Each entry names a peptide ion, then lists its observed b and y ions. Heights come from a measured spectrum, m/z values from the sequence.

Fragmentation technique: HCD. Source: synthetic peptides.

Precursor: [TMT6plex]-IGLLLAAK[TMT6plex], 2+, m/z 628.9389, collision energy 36
343.254 [62] <b1>
376.276 [52] <y1>
400.276 [48] <b2>
447.313 [50] <y2>
513.360 [84] <b3>
518.350 [87] <y3>
626.444 [100] <b4>
631.434 [93] <y4>
739.528 [68] <b5>
744.518 [58] <y5>
810.565 [52] <b6>
857.602 [14] <y6>
881.602 [26] <b7>
914.624 [94] <y7>

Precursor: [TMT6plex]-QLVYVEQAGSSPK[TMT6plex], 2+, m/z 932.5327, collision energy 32
358.229 [58] <b1>
376.276 [9] <y1>
471.313 [68] <b2>
473.328 [100] <y2>
560.361 [26] <y3>
570.381 [91] <b3>
647.393 [15] <y4>
704.414 [43] <y5>
733.445 [62] <b4>
775.451 [33] <y6>
832.513 [43] <b5>
903.510 [26] <y7>
961.556 [30] <b6>
1032.552 [40] <y8>
1089.614 [20] <b7>
1131.621 [27] <y9>
1160.651 [18] <b8>
1217.673 [8] <b9>
1294.684 [43] <y10>
1304.705 [9] <b10>
1391.737 [10] <b11>
1393.752 [16] <y11>
1506.837 [14] <y12>

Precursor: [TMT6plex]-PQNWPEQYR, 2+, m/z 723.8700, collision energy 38
175.119 [85] <y1>
327.223 [2] <b1>
338.182 [18] <y2>
455.282 [46] <b2>
466.241 [55] <y3>
569.324 [100] <b3>
595.283 [5] <y4>
692.336 [59] <y5>
755.404 [77] <b4>
852.457 [1] <b5>
878.416 [22] <y6>
981.499 [24] <b6>
992.458 [17] <y7>
1109.558 [12] <b7>
1120.517 [9] <y8>

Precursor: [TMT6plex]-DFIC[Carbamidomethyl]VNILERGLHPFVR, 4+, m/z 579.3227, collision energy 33
175.119 [8] <y1>
259.658 [48] <y4(2+)>
274.187 [4] <y2>
327.863 [3] <y8(3+)>
328.187 [5] <y5(2+)>
345.197 [6] <b1>
421.256 [12] <y3>
446.266 [4] <y11(3+)>
484.281 [6] <y12(3+)>
491.291 [7] <y8(2+)>
492.266 [46] <b2>
517.304 [5] <y13(3+)>
518.309 [58] <y4>
555.812 [9] <y9(2+)>
570.647 [4] <y14(3+)>
599.661 [5] <b13(3+)>
605.350 [72] <b3>
612.354 [72] <y10(2+)>
655.367 [4] <y5>
668.896 [39] <y11(2+)>
725.917 [100] <y12(2+)>
765.380 [40] <b4>
773.916 [9] <b11(2+)>
775.452 [38] <y13(2+)>
825.473 [3] <y7>
830.458 [38] <b12(2+)>
855.467 [23] <y14(2+)>
864.449 [8] <b5>
898.988 [21] <b13(2+)>
978.492 [10] <b6>

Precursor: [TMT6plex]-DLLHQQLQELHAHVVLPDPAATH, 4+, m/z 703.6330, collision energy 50
129.066 [5] <y2(2+)>
156.077 [100] <y1>
257.124 [30] <y2>
328.162 [11] <y3>
345.197 [58] <b1>
354.716 [17] <b4(2+)>
399.199 [3] <y4>
418.745 [33] <b5(2+)>
458.281 [59] <b2>
482.774 [42] <b6(2+)>
496.251 [13] <y5>
539.316 [16] <b7(2+)>
571.365 [66] <b3>
603.346 [13] <b8(2+)>
659.350 [8] <y18(3+)>
667.867 [19] <b9(2+)>
708.424 [20] <b4>
724.409 [5] <b10(2+)>
792.938 [3] <b11(2+)>
828.457 [2] <b12(2+)>
836.483 [6] <b5>
964.541 [3] <b6>
1077.625 [2] <b7>
1334.727 [2] <b9>
1447.811 [1] <b10>

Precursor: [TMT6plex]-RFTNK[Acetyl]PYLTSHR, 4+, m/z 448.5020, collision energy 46
156.593 [8] <y2(2+)>
175.119 [100] <y1>
193.639 [6] <b1(2+)>
200.109 [5] <y3(2+)>
306.850 [7] <b5(3+)>
312.178 [25] <y2>
317.697 [5] <b3(2+)>
374.719 [48] <b4(2+)>
386.271 [11] <b1>
399.210 [47] <y3>
459.772 [86] <b5(2+)>
500.258 [91] <y4>
508.298 [19] <b6(2+)>
613.342 [23] <y5>
634.387 [4] <b3>
748.430 [55] <b4>
776.405 [3] <y6>
918.536 [9] <b5>

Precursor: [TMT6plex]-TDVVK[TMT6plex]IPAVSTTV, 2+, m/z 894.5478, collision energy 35
219.134 [12] <y2>
320.182 [1] <y3>
331.218 [10] <b1>
407.214 [1] <y4>
446.245 [49] <b2>
506.282 [1] <y5>
545.313 [20] <b3>
557.865 [100] <b6(2+)>
606.392 [13] <b7(2+)>
641.910 [93] <b8(2+)>
644.382 [19] <b4>
674.372 [12] <y7>
691.445 [53] <b9(2+)>
734.961 [34] <b10(2+)>
785.484 [15] <b11(2+)>
787.456 [2] <y8>
836.008 [8] <b12(2+)>
1001.640 [20] <b5>
1114.724 [16] <b6>
1144.714 [4] <y9>
1243.782 [2] <y10>
1282.813 [2] <b8>
1342.851 [2] <y11>
1381.882 [1] <b9>

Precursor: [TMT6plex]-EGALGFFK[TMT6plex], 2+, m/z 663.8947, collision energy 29
359.213 [58] <b1>
376.276 [55] <y1>
416.234 [23] <b2>
487.271 [60] <b3>
523.344 [37] <y2>
600.355 [94] <b4>
657.377 [38] <b5>
670.413 [36] <y3>
727.434 [100] <y4>
804.445 [46] <b6>
840.518 [63] <y5>
911.555 [10] <y6>
951.514 [27] <b7>
968.577 [77] <y7>

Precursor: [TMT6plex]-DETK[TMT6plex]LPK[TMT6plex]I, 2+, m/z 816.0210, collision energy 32
345.197 [20] <b1>
474.240 [17] <b2>
523.318 [5] <b5(2+)>
528.881 [8] <y5(2+)>
575.287 [8] <b3>
579.405 [26] <y6(2+)>
586.413 [97] <y3>
643.926 [100] <y7(2+)>
699.497 [23] <y4>
750.474 [65] <b7(2+)>
932.545 [29] <b4>
1045.629 [51] <b5>
1056.755 [6] <y5>
1157.802 [9] <y6>
1286.845 [9] <y7>

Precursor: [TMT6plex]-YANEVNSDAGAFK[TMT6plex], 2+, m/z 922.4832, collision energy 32
376.276 [59] <y1>
393.234 [56] <b1>
464.271 [39] <b2>
523.344 [43] <y2>
578.314 [28] <b3>
594.381 [15] <y3>
651.403 [35] <y4>
707.356 [71] <b4>
722.440 [100] <y5>
806.425 [43] <b5>
837.467 [16] <y6>
920.468 [25] <b6>
924.499 [27] <y7>
1007.500 [9] <b7>
1038.542 [48] <y8>
1122.526 [64] <b8>
1137.610 [28] <y9>
1193.564 [14] <b9>
1250.585 [14] <b10>
1266.653 [11] <y10>
1321.622 [21] <b11>
1380.696 [17] <y11>
1451.733 [24] <y12>
1468.691 [12] <b12>

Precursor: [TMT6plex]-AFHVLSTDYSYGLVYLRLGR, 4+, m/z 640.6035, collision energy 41
175.119 [18] <y1>
232.140 [4] <y2>
293.171 [67] <b3(2+)>
301.207 [28] <b1>
342.705 [14] <b4(2+)>
345.224 [7] <y3>
389.240 [2] <y6(2+)>
438.774 [2] <y7(2+)>
448.276 [100] <b2>
495.316 [4] <y8(2+)>
523.827 [8] <y9(2+)>
550.801 [5] <b8(2+)>
585.335 [97] <b3>
605.359 [8] <y10(2+)>
648.875 [14] <y11(2+)>
684.403 [10] <b4>
730.406 [46] <y12(2+)>
777.473 [6] <y6>
787.920 [13] <y13(2+)>
838.444 [11] <y14(2+)>
876.541 [3] <y7>
881.960 [23] <y15(2+)>
938.502 [13] <y16(2+)>
1046.647 [6] <y9>
1296.742 [3] <y11>

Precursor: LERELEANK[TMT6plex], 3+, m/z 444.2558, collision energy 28
243.134 [11] <b2>
245.663 [13] <y2(2+)>
264.642 [6] <b4(2+)>
281.182 [11] <y3(2+)>
321.184 [6] <b5(2+)>
376.276 [77] <y1>
385.706 [21] <b6(2+)>
399.235 [6] <b3>
421.224 [9] <b7(2+)>
490.319 [100] <y2>
528.278 [23] <b4>
544.817 [20] <y7(2+)>
561.356 [56] <y3>
609.338 [35] <y8(2+)>
641.362 [46] <b5>
690.398 [7] <y4>
770.404 [60] <b6>
841.441 [19] <b7>